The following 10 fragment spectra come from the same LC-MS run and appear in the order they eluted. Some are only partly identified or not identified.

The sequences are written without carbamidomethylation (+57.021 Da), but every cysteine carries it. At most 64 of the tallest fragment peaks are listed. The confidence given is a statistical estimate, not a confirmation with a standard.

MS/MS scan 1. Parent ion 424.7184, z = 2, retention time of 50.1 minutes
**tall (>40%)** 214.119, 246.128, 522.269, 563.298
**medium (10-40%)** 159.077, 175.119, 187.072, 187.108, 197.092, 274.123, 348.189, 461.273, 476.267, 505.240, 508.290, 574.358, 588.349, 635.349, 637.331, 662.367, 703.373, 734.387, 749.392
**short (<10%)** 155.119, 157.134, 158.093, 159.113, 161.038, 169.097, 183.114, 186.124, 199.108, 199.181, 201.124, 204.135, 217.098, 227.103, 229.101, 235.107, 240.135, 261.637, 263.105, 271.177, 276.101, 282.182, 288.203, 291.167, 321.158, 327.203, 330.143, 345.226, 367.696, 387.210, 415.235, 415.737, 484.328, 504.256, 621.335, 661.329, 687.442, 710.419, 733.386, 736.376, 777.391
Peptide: ADVSGMLR (confidence 0.99)
Formula: C34H61N11O12S; Mass error: +0.1 ppm; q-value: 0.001; Protein match: V-type proton ATPase subunit a (THAPSDRAFT_40728, B8C2N9); Order taken from the database: G5-M6
Marked peaks: 175.12 = y1, 288.20 = y2, 476.27 = y4, 563.30 = y5, 662.37 = y6, 777.39 = y7, 187.07 = b2, 158.09 = y1-NH3, 271.18 = y2-NH3, 159.08 = a2, 276.10 = int(SGM)
Likely also present: CLILGSGK (2+), giving 204.14 = y2, 274.12 = b2, 291.17 = y3, 348.19 = y4, 387.21 = b3, 461.27 = y5, 574.36 = y6, 687.44 = y7

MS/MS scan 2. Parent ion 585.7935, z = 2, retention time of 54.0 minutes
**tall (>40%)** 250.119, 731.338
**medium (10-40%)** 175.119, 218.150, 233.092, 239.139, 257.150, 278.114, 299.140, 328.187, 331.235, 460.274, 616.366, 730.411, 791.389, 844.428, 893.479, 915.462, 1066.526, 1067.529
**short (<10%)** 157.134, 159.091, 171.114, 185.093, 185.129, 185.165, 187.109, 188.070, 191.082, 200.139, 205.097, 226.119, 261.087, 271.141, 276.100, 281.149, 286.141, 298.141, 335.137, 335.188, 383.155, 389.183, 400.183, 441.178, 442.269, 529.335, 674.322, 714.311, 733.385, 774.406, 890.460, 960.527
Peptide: NYYNGVEIAK (confidence 0.99)
Formula: C53H79N13O17; Mass error: +0.6 ppm; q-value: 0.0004; Protein match: Diatom pyrenoid component 2 domain-containing protein (THAPSDRAFT_21081, B8BSI9); Order taken from the database: N1-Y2, G5-V6, A9-K10
Marked peaks: 218.15 = y2, 331.24 = y3, 460.27 = y4, 616.37 = y6, 730.41 = y7, 893.48 = y8, 278.11 = b2, 441.18 = b3, 200.14 = y2-H2O, 442.27 = y4-H2O, 261.09 = b2-NH3, 250.12 = a2, 271.14 = int(NGV), 286.14 = int(GVE), 335.14 = int(YNG), 400.18 = int(NGVE)

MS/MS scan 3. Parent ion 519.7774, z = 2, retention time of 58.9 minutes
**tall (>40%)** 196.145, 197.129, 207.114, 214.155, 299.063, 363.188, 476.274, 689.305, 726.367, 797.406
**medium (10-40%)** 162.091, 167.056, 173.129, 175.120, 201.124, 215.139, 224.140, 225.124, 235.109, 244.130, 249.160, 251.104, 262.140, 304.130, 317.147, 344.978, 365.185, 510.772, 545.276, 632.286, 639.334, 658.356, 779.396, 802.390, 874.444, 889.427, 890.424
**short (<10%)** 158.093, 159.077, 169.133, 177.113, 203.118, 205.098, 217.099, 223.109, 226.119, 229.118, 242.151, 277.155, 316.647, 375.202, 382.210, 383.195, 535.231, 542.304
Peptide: QLASYLTDK (confidence 0.99)
Formula: C46H75N11O16; Mass error: +0.9 ppm; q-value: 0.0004; Protein match: Nucleolar protein 56 (THAPSDRAFT_31516, B8BS21); Order taken from the database: Q1-L2, D8-K9
Marked peaks: 262.14 = y2, 363.19 = y3, 476.27 = y4, 639.33 = y5, 726.37 = y6, 797.41 = y7, 242.15 = b2, 244.13 = y2-H2O, 779.40 = y7-H2O, 224.14 = b2-H2O, 225.12 = b2-NH3, 382.21 = b4-H2O, 383.20 = b4-NH3, 545.28 = b5-H2O, 658.36 = b6-H2O, 874.44 = b8-H2O, 214.16 = a2, 510.77 = precursor-H2O^2+
Likely also present: FSLGPCAER (2+), giving 175.12 = y1, 235.11 = b2, 375.20 = y3, 535.23 = y4, 632.29 = y5, 689.31 = y6, 802.39 = y7, 889.43 = y8

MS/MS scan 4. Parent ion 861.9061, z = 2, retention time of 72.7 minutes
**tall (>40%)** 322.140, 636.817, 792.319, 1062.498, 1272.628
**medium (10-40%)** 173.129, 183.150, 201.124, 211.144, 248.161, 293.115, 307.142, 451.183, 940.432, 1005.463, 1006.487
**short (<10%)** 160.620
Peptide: TGYEPLGPNSDSAWTK (confidence 0.90)
Formula: C76H111N19O27; Mass error: +4.6 ppm; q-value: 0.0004; Protein match: Chitin-binding type-3 domain-containing protein (THAPSDRAFT_bd1880, B8LEM7); Order taken from the database: T1-Y3, P5-L6, P8-W14, T15-K16
Marked peaks: 248.16 = y2, 1005.46 = y9, 1062.50 = y10, 1272.63 = y12, 636.82 = y12^2+, 322.14 = b3, 451.18 = b4, 183.15 = int(PL-CO), 211.14 = int(PL), 293.12 = int(YE)

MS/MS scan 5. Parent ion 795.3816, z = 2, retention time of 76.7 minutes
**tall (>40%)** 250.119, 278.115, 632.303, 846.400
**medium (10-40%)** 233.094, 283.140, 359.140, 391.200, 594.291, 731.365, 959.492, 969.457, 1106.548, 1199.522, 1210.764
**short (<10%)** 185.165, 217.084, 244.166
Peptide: GGSPANFLDVGGGANEK (confidence 0.90)
Formula: C67H104N20O25; Mass error: +0.3 ppm; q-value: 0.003; Protein match: Succinate--CoA ligase [ADP-forming] subunit beta, mitochondrial (SCS1, B8BS06); Order taken from the database: G1-N6, G11-K17
Marked peaks: 632.30 = y7, 731.37 = y8, 846.40 = y9, 959.49 = y10, 1106.55 = y11, 283.14 = int(PAN)

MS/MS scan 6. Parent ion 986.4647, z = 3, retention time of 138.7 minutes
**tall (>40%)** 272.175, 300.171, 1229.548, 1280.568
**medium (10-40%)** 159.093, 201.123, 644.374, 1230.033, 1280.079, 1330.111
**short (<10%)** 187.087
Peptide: LWVTGEFDSMGYPRPEFDADQGAAAVK (confidence 0.60); or other (confidence 0.40)
Marked peaks: 644.37 = y7, 1229.55 = y23^2+, 1280.08 = y24^2+, 300.17 = b2, 272.18 = a2, 201.12 = int(VT), 159.09 = immonium W

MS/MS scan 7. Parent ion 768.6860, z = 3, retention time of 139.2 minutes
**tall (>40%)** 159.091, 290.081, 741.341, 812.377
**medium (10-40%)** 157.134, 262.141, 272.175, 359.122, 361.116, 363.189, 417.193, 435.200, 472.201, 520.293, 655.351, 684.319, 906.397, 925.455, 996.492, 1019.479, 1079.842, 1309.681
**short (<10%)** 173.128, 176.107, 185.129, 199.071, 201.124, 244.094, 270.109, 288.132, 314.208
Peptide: FTWIDQDLCEALAGGTYTDK (confidence 0.99)
Formula: C102H150N24O35S; Mass error: -2.4 ppm; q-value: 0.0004; Order taken from the database: F1-W3, I4-D7, C9-E10, G15-Y17, D19-K20
Marked peaks: 262.14 = y2, 363.19 = y3, 684.32 = y6, 741.34 = y7, 812.38 = y8, 925.46 = y9, 996.49 = y10, 435.20 = b3, 906.40 = b7, 1019.48 = b8, 417.19 = b3-H2O, 157.13 = int(AL-CO), 185.13 = int(AL), 244.09 = int(DQ), 288.13 = int(TW), 290.08 = int(CE), 361.12 = int(CEA), 472.20 = int(IDQD), 159.09 = immonium W

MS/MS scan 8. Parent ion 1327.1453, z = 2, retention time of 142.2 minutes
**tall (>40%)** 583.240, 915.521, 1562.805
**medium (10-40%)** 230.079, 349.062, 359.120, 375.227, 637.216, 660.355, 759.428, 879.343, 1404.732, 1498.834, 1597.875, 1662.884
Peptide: EINDEYDLVGTGM(ox)TALGVVGDLVEK (confidence 0.90)
Formula: C114H185N27O43S; Mass error: -3.0 ppm; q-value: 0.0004; Protein match: Uncharacterized protein (THAPSDRAFT_10417, B8LCK9); Order taken from the database: E1-D7, L8-V9, G10-T11, G12-L16, G17-V18, G20-L22, V23-K25
Marked peaks: 375.23 = y3, 660.36 = y6, 759.43 = y7, 915.52 = y9, 1404.73 = y14, 1562.81 = y16, 879.34 = b7, 1597.88 = y17-CH4SO, 583.24 = b5-H2O, 230.08 = int(ND), 359.12 = int(NDE)

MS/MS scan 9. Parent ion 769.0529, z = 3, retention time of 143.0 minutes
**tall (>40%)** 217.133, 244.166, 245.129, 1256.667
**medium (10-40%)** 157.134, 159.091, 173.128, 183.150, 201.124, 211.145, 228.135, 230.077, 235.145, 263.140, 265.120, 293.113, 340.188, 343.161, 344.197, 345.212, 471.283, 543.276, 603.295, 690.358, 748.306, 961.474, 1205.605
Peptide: TVDNIFPLEAPFCDIDLTPK (confidence 0.90)
Formula: C105H161N23O33S; Mass error: +0.9 ppm; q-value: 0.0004; Protein match: Solute-binding protein family 5 domain-containing protein (THAPSDRAFT_bd938, B8LEL7); Order taken from the database: T1-V2, D3-I5, P7-A10, P11-F12, C13-L17, P19-K20
Marked peaks: 244.17 = y2, 345.21 = y3, 961.47 = y8, 1205.61 = y10, 603.30 = y10^2+, 201.12 = b2, 543.28 = b5, 690.36 = b6, 173.13 = a2, 340.19 = int(PLE), 343.16 = int(DNI)

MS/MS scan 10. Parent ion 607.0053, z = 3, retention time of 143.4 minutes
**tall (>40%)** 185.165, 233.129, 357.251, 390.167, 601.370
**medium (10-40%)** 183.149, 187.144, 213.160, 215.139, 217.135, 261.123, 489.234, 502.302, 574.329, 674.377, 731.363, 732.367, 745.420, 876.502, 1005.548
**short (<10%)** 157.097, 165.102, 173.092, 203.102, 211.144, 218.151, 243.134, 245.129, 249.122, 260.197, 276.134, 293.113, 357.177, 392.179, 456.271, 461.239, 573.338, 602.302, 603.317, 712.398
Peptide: VLPYEVIEFQPFPIK (confidence 0.90)
Formula: C91H135N17O22; Mass error: -1.5 ppm; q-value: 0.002; Protein match: Heat shock protein belonging to the HSP70 family (HSP70_1, B8BQL0); Order taken from the database: V1-L2, P3-I7, F9-Q10, P11-F12, I14-K15
Marked peaks: 260.20 = y2, 357.25 = y3, 601.37 = y5, 876.50 = y7, 1005.55 = y8, 213.16 = b2, 712.40 = y6-NH3, 185.17 = a2, 390.17 = int(PYE), 392.18 = int(YEV), 489.23 = int(PYEV), 731.36 = int(PYEVIE)

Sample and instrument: The study asks how marine diatoms respond at the proteome level to scarce zinc and cobalt, and identifies two Zn/Co responsive proteins (ZCRP-A and ZCRP-B). In this dataset, Thalassiosira pseudonana cultures grown with added zinc (no cobalt) or with a range of added cobalt (no zinc) were analysed by label-free global proteomics. Sample details: organism: Thalassiosira pseudonana; strain: CCMP1335; material: whole cells; treatment: cobalt added (no zinc); time: log phase; medium: EDTA-buffered trace metal seawater medium. The digesting enzyme was trypsin. MS/MS acquired on Q Exactive.